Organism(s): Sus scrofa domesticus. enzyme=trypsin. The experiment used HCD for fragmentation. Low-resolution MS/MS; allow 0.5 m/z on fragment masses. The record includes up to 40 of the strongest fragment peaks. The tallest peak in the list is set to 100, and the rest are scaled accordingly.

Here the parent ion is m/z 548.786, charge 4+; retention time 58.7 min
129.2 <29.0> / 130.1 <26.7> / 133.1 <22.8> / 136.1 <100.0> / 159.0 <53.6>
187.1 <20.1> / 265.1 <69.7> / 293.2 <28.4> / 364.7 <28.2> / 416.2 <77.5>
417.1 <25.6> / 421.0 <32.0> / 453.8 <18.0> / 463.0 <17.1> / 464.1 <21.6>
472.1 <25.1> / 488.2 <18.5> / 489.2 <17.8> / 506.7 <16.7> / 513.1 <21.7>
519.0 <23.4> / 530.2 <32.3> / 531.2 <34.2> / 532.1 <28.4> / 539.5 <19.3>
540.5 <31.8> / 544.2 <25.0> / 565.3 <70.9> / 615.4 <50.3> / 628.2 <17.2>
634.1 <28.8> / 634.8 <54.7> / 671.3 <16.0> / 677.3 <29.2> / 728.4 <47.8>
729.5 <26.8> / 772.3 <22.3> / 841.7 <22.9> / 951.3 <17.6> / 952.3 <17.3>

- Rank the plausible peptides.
  YEGPKTDC[Carbamidomethyl]IWTILAKPGSR (0.99)

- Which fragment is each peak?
  136.1 (immonium Y); 416.2 (y4); 565.3 (y10²⁺); 265.1 (a2); 159.0 (immonium W); 615.4 (y6); 728.4 (y7); 677.3 (y18³⁺); 634.1 (y17³⁺); 293.2 (b2); 364.7 (y7²⁺); 729.5 (y7 M+1); 417.1 (y4 M+1); 472.1 (y9²⁺); 544.2 (y5); 841.7 (y8); 951.3 (b8); 463.0 (y9-H2O²⁺)

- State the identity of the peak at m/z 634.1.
  For m/z 634.1, the assignment is y17³⁺: the last 17 residues (GPKTDCIWTILAKPGSR), charge 3+.

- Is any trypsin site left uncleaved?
  The peptide has 1, after K5.

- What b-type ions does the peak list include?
  b2 and b8.

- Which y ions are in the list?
  y4, y5, y6, y7, y8, y9, y10, y17 and y18.